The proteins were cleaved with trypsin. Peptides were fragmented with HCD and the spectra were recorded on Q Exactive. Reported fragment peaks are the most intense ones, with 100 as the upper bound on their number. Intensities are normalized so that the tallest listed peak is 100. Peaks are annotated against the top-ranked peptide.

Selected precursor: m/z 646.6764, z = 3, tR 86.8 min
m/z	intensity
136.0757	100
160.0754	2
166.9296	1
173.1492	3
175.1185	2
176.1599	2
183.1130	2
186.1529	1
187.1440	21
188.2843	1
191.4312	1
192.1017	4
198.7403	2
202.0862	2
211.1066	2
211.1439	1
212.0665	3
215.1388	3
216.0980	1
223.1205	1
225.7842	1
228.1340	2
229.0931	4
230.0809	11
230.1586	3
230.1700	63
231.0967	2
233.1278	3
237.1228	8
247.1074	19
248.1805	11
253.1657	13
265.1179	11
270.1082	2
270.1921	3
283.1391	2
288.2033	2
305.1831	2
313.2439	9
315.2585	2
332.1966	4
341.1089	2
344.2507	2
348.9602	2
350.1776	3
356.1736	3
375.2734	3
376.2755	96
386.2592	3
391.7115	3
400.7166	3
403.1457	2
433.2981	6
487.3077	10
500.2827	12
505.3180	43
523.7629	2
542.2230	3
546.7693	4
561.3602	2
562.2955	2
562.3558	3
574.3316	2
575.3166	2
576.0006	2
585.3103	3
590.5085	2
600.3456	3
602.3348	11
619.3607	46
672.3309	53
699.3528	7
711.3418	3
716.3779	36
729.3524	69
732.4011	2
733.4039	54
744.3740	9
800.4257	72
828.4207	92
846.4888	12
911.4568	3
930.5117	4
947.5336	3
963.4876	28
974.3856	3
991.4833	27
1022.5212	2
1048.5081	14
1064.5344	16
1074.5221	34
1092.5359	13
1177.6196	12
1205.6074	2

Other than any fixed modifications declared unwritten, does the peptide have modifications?
Yes, this peptide carries a TMT 6/10/11-plex tag on K15.

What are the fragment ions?
136.0757  immonium Y
376.2755  y1
828.4207  b8
800.4257  a8
729.3524  b7
230.1700  intact tag
733.4039  y4
672.3309  b6
619.3607  y3
505.3180  y2
716.3779  y4-NH3
1074.5221  b10-H2O
963.4876  a9
991.4833  b9
187.1440  int TL-CO
247.1074  int YT-H2O
1064.5344  a10
253.1657  y2^2+
1092.5359  b10
846.4888  y5
500.2827  b4
1177.6196  a11
265.1179  int YT
602.3348  y3-NH3
487.3077  y2-H2O
237.1228  int YT-CO
229.0931  int NN
546.7693  b10^2+
930.5117  y6-NH3
947.5336  y6
270.1921  b2
215.1388  int TL
356.1736  b7-H2O^2+
711.3418  b7-H2O
231.0967  int TE
228.1340  int LN
1205.6074  b11
403.1457  int TEGD

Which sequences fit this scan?
LRTEGDGVYTLNNEK(tmt) (99%)